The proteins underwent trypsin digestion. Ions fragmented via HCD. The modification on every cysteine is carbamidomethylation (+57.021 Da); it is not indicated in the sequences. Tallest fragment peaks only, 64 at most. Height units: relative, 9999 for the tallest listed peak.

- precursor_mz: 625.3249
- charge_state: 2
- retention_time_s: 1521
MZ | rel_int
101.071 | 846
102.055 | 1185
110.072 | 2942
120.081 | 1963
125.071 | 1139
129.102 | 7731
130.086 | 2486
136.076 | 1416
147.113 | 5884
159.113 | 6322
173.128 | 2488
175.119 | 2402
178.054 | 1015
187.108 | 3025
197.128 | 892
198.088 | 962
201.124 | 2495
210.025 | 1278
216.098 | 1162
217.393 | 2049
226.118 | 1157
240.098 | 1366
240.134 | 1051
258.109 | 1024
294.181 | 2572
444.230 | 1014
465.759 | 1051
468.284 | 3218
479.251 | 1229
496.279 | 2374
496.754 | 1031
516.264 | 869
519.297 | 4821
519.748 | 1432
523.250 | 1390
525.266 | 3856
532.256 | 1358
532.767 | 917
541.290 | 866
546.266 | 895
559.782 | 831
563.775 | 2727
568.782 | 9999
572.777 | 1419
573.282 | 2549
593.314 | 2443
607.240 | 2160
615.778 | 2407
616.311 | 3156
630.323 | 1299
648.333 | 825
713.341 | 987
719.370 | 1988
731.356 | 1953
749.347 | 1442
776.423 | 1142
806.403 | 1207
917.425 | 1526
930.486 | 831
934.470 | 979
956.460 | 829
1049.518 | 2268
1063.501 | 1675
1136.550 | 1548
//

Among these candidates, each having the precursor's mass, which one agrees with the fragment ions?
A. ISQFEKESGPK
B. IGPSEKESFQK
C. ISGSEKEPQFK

Answer: C

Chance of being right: 99%
Fragment assignments: {"y1": 147.113, "y2": 294.181, "y4": 519.297, "y5": 648.333, "y6": 776.423, "y8^2": 496.754, "y9": 1049.518, "y9^2": 525.266, "y10": 1136.550, "y10^2": 568.782, "b2": 201.124, "b7": 731.356, "b9": 956.460, "y1-H2O": 129.102, "y1-NH3": 130.086, "y5-H2O": 630.323, "y7-H2O^2": 444.230, "y9-H2O^2": 516.264, "y10-H2O^2": 559.782, "b3-H2O": 240.134, "b7-H2O": 713.341, "a2": 173.128, "parent-H2O^2": 616.311, "internal PQ": 226.118, "imm. Q": 101.071, "imm. E": 102.055, "imm. F": 120.081}